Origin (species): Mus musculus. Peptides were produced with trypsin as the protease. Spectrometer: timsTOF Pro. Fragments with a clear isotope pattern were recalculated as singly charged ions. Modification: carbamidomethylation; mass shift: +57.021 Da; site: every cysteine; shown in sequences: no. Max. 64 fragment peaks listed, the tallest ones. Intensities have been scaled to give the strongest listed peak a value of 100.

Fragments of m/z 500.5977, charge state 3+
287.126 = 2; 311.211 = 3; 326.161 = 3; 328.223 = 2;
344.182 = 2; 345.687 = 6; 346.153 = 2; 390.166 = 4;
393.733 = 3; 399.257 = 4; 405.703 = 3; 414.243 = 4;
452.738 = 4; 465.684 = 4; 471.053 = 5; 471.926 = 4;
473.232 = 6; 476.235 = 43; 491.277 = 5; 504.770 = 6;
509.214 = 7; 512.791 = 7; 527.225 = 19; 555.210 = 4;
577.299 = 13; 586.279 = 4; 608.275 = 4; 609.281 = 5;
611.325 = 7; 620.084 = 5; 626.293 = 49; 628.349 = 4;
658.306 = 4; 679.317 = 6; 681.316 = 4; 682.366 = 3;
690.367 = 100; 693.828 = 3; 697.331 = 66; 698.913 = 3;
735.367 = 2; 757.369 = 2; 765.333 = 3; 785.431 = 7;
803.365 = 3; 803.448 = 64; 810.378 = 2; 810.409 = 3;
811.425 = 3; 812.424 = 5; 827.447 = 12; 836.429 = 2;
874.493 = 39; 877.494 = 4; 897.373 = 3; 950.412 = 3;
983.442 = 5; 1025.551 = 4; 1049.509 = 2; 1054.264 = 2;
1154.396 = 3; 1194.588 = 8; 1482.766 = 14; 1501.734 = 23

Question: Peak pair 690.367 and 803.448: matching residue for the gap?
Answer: gap=113.081; residue=leucine or isoleucine (L/I); residue mass=113.084

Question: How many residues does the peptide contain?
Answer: The peptide has 12 residues.

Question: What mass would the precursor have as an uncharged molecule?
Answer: First m/z − 1.00728, then × 3: 1498.771 Da.

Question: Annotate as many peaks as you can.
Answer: 476.235 is y4; 690.367 is y5; 345.687 is y5 2+; 803.448 is y6; 874.493 is y7; 527.225 is b4; 626.293 is b5; 697.331 is b6; 810.409 is b7; 577.299 is b9 2+; 509.214 is b4-H2O; 679.317 is b6-H2O; 328.223 is int. IK[hydroxyisobutyryl]; 344.182 is int. K[hydroxyisobutyryl]E; 390.166 is int. PYE; 399.257 is int. AIK[hydroxyisobutyryl]

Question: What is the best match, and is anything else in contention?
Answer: HPYEVAIK[hydroxyisobutyryl]EEAK [90%]

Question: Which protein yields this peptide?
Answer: Peroxisomal bifunctional enzyme (Ehhadh, Q9DBM2), residues 241 to 252.

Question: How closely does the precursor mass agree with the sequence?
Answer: Against the calculated m/z of 500.5962, the error is +3.0 ppm.

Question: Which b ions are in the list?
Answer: b4, b5, b6, b7 and b9.